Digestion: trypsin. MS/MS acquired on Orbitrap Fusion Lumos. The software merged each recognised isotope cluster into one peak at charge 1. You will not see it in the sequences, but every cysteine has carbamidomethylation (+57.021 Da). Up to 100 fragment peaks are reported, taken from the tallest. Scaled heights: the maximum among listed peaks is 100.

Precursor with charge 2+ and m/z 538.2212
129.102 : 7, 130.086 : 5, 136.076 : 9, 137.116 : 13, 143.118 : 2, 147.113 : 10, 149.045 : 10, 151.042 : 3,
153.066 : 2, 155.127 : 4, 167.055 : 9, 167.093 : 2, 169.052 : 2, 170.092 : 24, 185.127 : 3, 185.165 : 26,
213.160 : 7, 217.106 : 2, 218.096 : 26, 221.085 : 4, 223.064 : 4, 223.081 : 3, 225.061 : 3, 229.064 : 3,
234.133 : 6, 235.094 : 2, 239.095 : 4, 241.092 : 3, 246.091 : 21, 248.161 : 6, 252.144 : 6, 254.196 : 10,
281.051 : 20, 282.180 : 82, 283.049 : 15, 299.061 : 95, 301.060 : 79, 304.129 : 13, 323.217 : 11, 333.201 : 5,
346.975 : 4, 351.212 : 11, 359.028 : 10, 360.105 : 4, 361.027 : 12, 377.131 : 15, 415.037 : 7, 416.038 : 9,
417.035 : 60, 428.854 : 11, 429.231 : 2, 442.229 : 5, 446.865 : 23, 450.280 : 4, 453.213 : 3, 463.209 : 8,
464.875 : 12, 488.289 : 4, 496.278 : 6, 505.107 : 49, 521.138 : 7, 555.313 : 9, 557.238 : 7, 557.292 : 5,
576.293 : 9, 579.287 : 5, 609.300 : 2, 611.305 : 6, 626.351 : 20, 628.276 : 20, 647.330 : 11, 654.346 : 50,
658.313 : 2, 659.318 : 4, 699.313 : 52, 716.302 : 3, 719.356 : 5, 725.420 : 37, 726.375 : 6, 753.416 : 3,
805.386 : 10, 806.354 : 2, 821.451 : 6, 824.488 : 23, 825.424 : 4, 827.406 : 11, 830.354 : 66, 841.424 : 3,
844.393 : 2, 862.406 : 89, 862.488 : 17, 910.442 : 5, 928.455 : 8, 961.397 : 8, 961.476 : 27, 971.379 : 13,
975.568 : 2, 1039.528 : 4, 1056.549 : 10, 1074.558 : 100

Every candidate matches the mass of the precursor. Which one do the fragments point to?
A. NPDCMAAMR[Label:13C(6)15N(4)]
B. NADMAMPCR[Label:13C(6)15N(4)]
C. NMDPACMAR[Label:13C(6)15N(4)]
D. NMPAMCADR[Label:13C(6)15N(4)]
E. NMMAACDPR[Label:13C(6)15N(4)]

The answer is NMMAACDPR[Label:13C(6)15N(4)], option E.

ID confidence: 0.99
Peak annotations: y1 at 185.127; a2 at 218.096; b2-NH3 at 229.064; b2 at 246.091; y2 at 282.180; b3-NH3 at 360.105; b3 at 377.131; y4 at 557.238; y5 at 628.276; y6 at 699.313; y7 at 830.354; y8 at 961.397